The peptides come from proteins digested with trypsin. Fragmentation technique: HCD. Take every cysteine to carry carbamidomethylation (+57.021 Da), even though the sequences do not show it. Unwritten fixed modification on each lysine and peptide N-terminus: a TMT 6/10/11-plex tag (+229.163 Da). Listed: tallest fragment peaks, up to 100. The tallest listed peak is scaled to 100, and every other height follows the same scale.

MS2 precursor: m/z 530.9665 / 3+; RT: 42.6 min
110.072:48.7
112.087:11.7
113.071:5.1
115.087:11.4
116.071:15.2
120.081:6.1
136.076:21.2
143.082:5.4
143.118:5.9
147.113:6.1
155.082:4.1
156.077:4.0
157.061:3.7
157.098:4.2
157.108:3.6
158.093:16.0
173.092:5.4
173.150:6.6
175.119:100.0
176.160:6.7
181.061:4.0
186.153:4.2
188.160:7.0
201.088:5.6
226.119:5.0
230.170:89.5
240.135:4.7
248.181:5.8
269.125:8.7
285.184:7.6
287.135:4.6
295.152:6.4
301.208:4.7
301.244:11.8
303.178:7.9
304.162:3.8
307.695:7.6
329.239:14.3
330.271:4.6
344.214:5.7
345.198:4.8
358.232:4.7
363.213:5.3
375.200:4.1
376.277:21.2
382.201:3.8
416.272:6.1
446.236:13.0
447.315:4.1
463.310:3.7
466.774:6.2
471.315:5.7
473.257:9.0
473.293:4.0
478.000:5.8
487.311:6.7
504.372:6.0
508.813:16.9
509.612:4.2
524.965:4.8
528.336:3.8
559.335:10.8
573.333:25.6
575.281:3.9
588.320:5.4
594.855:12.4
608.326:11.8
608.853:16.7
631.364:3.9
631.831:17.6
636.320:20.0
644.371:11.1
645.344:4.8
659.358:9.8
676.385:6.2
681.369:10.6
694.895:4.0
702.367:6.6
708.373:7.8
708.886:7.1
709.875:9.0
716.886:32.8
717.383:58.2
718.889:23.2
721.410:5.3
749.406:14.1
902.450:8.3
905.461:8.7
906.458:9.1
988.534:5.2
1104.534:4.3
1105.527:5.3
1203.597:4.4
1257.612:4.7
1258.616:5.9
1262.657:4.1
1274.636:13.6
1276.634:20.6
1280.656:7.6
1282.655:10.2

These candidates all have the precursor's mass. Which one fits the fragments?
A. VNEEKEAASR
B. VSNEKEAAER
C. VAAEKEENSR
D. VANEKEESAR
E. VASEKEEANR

(B)
Looking at matched b and y ions, we get 5 for A, 17 for B, 6 for C, 5 for D and 6 for E.

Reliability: 99%
Peak labels:
- 175.119: y1+
- 304.162: y2+
- 375.200: y3+
- 446.236: y4+
- 575.281: y5+
- 466.774: y6++
- 588.320: y8++
- 1262.657: y9+
- 631.831: y9++
- 329.239: b1+
- 416.272: b2+
- 659.358: b4+
- 508.813: b5++
- 573.333: b6++
- 608.853: b7++
- 644.371: b8++
- 708.886: b9++
- 157.108: y1-H2O+
- 158.093: y1-NH3+
- 287.135: y2-NH3+
- 301.244: a1+
- 631.364: a4+
- 524.965: precursor-H2O+++
- 112.087: R-NH3 immonium
- 230.170: tag ion